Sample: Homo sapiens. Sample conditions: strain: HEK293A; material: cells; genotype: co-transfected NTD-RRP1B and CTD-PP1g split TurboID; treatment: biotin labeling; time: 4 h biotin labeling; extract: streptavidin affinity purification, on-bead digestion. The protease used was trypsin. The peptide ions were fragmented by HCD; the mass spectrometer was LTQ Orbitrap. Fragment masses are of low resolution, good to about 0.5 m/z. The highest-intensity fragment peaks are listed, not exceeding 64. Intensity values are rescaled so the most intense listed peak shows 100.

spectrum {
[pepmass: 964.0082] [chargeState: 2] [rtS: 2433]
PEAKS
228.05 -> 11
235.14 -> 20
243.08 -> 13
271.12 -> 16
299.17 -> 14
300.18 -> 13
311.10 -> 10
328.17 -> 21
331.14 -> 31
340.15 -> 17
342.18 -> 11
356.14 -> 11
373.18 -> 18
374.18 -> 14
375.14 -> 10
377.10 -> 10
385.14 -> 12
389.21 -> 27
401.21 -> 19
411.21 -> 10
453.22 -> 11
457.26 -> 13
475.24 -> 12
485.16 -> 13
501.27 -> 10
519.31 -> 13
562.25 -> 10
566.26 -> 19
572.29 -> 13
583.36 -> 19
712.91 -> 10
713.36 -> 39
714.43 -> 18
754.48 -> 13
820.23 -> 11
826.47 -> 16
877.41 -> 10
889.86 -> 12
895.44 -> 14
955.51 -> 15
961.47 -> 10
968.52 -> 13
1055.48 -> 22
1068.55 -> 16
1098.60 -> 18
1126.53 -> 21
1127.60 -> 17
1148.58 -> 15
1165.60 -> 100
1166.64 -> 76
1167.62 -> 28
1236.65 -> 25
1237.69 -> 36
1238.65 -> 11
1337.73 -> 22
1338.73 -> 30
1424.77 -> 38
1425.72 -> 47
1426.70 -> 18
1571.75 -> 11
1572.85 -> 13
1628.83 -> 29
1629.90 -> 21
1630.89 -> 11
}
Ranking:
* GAGLGFSTAPNKIFYIDR (prob. 99%)
Mods: none; Chemical formula: C89H135N23O25; Monoisotopic mass: 1925.9999 Da; Share of listed intensity explained: 48%; Bonds covered: 10 of 17; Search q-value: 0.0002; Protein: Lysine-rich nucleolar protein 1 (KNOP1, Q1ED39); Observed mass: 1926.002 Da; Stretches of unproven order: G1-L4, N11-K12, Y15-R18
Labelled peaks: 271.12 [a4] | 299.17 [b4] | 328.17 [a5] | 356.14 [b5] | 475.24 [a6] | 485.16 [b6-H2O] | 562.25 [a7] | 566.26 [y4] | 572.29 [b7-H2O] | 583.36 [y9^2] | 712.91 [y12^2] | 713.36 [y5] | 714.43 [y5 M+1] | 826.47 [y6] | 1068.55 [y8] | 1148.58 [y9-NH3] | 1165.60 [y9] | 1166.64 [y9 M+1] | 1236.65 [y10] | 1337.73 [y11] | 1424.77 [y12] | 1571.75 [y13] | 1572.85 [y13 M+1] | 1628.83 [y14] | 1629.90 [y14 M+1]